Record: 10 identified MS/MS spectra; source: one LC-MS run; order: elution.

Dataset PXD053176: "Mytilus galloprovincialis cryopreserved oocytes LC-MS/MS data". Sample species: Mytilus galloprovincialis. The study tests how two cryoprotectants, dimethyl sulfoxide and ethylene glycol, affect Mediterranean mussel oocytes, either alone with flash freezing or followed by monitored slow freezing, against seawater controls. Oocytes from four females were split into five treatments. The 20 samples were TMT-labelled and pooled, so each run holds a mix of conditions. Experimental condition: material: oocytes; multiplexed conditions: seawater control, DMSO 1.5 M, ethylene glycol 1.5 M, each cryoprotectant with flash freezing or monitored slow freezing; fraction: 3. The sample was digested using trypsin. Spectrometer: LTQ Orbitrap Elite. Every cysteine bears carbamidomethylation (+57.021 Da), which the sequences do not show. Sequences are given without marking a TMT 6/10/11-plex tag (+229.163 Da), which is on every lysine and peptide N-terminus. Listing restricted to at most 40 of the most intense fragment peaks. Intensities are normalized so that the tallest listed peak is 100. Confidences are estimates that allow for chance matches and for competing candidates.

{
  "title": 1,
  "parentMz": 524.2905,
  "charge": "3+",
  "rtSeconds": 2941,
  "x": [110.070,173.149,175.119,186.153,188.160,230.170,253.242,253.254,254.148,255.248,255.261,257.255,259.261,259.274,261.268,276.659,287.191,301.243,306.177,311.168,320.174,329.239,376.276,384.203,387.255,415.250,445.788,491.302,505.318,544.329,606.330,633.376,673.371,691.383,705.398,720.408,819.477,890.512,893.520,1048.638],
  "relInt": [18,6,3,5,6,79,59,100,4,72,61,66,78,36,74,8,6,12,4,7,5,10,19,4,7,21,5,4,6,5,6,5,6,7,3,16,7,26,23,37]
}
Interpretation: GQHSAGVVDDK (prob. 90%)
Modifications: only the fixed ones; Theoretical neutral mass: 1569.8517 Da; Backbone bonds with an ion: 9 of 10
Assignments:
110.07,H immonium
230.17,intact tag
276.66,b(3) 2+
287.19,b(1)
311.17,b(4)-H2O 2+
320.17,b(4) 2+
376.28,y(1)
384.20,b(6) 2+
387.26,a(2)
415.25,b(2)
491.30,y(2)
606.33,y(3)
705.40,y(4)

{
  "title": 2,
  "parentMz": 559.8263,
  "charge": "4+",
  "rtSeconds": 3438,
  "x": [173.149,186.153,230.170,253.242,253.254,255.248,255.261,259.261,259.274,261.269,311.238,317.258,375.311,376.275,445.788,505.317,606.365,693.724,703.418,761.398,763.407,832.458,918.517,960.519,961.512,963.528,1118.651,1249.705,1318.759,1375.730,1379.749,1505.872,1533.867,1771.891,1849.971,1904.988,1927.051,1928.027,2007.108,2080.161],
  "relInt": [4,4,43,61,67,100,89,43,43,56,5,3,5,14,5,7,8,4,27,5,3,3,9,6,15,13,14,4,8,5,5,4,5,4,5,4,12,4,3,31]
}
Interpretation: SEKDKEEPTEK (prob. 90%)
Modifications: only the fixed ones; Theoretical neutral mass: 2235.2770 Da; Backbone bonds with an ion: 6 of 10
Assignments:
230.17,intact tag
376.28,y(1)
505.32,y(2)
606.37,y(3)
703.42,y(4)
832.46,y(5)
1318.76,y(7)
1505.87,a(7)
1533.87,b(7)

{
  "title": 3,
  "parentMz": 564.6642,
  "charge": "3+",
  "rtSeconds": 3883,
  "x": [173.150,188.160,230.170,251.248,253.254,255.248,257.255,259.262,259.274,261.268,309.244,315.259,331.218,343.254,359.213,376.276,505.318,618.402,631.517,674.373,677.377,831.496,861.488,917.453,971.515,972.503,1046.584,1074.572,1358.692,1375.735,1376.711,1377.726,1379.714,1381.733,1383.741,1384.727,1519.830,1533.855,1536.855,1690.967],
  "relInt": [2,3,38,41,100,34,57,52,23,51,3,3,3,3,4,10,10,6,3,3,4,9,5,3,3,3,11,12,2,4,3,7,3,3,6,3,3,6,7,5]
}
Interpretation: EKDNEIEK (prob. 90%)
Modifications: only the fixed ones; Theoretical neutral mass: 1690.9710 Da; Backbone bonds with an ion: 5 of 7
Assignments:
230.17,intact tag
331.22,a(1)
359.21,b(1)
376.28,y(1)
505.32,y(2)
618.40,y(3)
831.50,b(3)
861.49,y(5)

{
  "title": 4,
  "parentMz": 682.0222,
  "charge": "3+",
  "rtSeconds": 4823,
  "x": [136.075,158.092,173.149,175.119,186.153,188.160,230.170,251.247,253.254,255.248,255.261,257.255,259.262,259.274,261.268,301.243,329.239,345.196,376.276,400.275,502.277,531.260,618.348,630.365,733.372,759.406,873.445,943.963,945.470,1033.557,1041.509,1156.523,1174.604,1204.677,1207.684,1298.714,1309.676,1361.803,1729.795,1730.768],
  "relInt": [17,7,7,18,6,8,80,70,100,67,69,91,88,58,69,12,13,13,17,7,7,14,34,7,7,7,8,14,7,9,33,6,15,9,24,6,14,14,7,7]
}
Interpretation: DADKDGNYQLQYR (prob. 90%)
Modifications: only the fixed ones; Theoretical neutral mass: 2043.0427 Da; Backbone bonds with an ion: 6 of 12
Assignments:
136.08,Y immonium
158.09,y(1)-NH3
175.12,y(1)
230.17,intact tag
345.20,b(1)
502.28,b(5) 2+
531.26,b(3)
733.37,b(9) 2+
1041.51,y(8)
1174.60,b(7)

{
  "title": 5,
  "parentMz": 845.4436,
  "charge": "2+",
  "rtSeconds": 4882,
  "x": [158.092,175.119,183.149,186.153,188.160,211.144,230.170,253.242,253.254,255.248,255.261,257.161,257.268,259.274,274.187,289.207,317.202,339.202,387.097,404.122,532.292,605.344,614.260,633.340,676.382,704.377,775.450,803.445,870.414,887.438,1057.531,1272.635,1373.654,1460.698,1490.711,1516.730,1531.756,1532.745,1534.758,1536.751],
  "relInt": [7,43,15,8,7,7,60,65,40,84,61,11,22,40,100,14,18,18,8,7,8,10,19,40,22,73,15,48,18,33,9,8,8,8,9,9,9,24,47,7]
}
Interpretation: STGGTAVPIQCDVR (prob. 99%)
Modifications: only the fixed ones; Theoretical neutral mass: 1688.8719 Da; Backbone bonds with an ion: 8 of 13
Assignments:
158.09,y(1)-NH3
175.12,y(1)
183.15,internal PI-CO
211.14,internal PI
230.17,intact tag
257.16,y(2)-NH3
274.19,y(2)
289.21,a(1)
317.20,b(1)
339.20,internal PIQ
404.12,internal QCD
532.29,b(4)
605.34,a(5)
614.26,internal PIQCD
633.34,b(5)
676.38,a(6)
704.38,b(6)
775.45,a(7)
803.45,b(7)
870.41,y(7)-NH3
887.44,y(7)
1272.64,y(12)

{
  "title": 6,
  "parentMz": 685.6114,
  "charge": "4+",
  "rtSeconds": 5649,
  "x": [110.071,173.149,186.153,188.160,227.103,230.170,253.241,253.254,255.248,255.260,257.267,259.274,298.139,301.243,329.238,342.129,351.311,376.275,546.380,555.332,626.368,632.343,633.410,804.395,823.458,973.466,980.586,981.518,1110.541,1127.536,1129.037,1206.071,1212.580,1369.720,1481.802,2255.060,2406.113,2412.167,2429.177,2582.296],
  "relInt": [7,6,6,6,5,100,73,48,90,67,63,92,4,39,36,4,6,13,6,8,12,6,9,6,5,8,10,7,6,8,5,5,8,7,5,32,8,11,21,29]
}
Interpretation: VPEATRDEMETAAESCKK (prob. 90%)
Modifications: only the fixed ones; Theoretical neutral mass: 2738.4188 Da; Backbone bonds with an ion: 6 of 17
Assignments:
230.17,intact tag
301.24,a(1)
329.24,b(1)
376.28,y(1)
555.33,b(3)
626.37,b(4)
804.40,y(17) 3+
980.59,y(4)
981.52,b(7)-NH3
1481.80,y(9)
Likely also present: VSSEPEDVTIHSGLK/3 at m/z 686.05, with y(3) 546.38, b(4) 632.34, y(4) 633.41, b(7) 973.47

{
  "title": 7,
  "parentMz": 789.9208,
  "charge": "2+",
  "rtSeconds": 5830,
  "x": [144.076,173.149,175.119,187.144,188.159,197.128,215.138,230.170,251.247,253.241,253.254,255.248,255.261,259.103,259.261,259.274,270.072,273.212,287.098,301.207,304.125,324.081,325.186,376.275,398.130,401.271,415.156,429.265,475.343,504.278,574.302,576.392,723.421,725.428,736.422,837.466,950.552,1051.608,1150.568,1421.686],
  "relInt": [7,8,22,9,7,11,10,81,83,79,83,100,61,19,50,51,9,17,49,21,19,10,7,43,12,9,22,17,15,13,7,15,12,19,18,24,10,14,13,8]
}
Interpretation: AQPVFTSDTIDR (prob. 90%)
Modifications: only the fixed ones; Theoretical neutral mass: 1577.8252 Da; Backbone bonds with an ion: 4 of 11
Assignments:
175.12,y(1)
230.17,intact tag
273.21,a(1)
301.21,b(1)
401.27,a(2)
429.27,b(2)
504.28,y(4)
1150.57,y(10)

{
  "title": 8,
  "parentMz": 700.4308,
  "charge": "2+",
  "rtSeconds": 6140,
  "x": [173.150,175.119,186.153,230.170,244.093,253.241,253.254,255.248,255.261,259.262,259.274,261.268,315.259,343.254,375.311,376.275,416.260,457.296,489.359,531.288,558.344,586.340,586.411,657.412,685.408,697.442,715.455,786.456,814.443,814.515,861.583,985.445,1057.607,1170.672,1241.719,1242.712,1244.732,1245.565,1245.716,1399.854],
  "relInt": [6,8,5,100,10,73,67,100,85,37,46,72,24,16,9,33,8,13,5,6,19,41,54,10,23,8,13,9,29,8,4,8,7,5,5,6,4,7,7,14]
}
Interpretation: INEVEPIK (prob. 99%)
Modifications: only the fixed ones; Theoretical neutral mass: 1398.8488 Da; Backbone bonds with an ion: 7 of 7
Assignments:
230.17,intact tag
315.26,a(1)
343.25,b(1)
376.28,y(1)
457.30,b(2)
489.36,y(2)
558.34,a(3)
586.34,b(3)
586.41,y(3)
657.41,a(4)
685.41,b(4)
697.44,y(4)-H2O
715.46,y(4)
786.46,a(5)
814.44,b(5)
814.52,y(5)
1057.61,y(7)
1399.85,precursor

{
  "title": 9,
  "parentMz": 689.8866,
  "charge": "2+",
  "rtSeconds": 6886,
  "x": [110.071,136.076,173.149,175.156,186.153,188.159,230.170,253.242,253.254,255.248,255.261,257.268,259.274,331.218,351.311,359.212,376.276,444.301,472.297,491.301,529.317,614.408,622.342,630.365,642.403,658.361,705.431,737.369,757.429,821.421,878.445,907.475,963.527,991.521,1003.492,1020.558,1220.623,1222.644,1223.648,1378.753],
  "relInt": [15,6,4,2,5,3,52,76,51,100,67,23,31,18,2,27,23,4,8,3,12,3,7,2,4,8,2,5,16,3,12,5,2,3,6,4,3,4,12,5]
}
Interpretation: ELGLDMDK (prob. 99%)
Modifications: only the fixed ones; Theoretical neutral mass: 1377.7579 Da; Backbone bonds with an ion: 7 of 7
Assignments:
230.17,intact tag
331.22,a(1)
359.21,b(1)
376.28,y(1)
444.30,a(2)
472.30,b(2)
491.30,y(2)
529.32,b(3)
614.41,a(4)
622.34,y(3)
642.40,b(4)
737.37,y(4)
757.43,b(5)
907.48,y(6)
1003.49,b(7)
1020.56,y(7)
Likely also present: ELGEYGLHAYTEVK/3 at m/z 689.71, with b(4) 658.36, y(4) 705.43, b(5) 821.42, b(6) 878.45

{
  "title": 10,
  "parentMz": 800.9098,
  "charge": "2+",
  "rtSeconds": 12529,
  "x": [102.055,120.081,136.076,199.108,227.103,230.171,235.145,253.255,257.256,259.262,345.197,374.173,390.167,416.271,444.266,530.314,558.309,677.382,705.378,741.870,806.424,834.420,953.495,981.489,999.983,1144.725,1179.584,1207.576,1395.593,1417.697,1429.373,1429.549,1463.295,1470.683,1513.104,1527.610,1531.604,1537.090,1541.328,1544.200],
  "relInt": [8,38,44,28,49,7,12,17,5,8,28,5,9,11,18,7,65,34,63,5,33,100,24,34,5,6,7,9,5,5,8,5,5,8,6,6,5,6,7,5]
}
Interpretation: DVNFEFPEYVL (prob. 99%)
Modifications: only the fixed ones; Theoretical neutral mass: 1599.8024 Da; Backbone bonds with an ion: 7 of 10
Assignments:
102.06,E immonium
120.08,F immonium
136.08,Y immonium
199.11,internal PE-CO
227.10,internal PE
230.17,intact tag
345.20,b(1)
374.17,internal EFP
390.17,internal PEY
416.27,a(2)
444.27,b(2)
530.31,a(3)
558.31,b(3)
677.38,a(4)
705.38,b(4)
806.42,a(5)
834.42,b(5)
953.50,a(6)
981.49,b(6)
1179.58,a(8)
1207.58,b(8)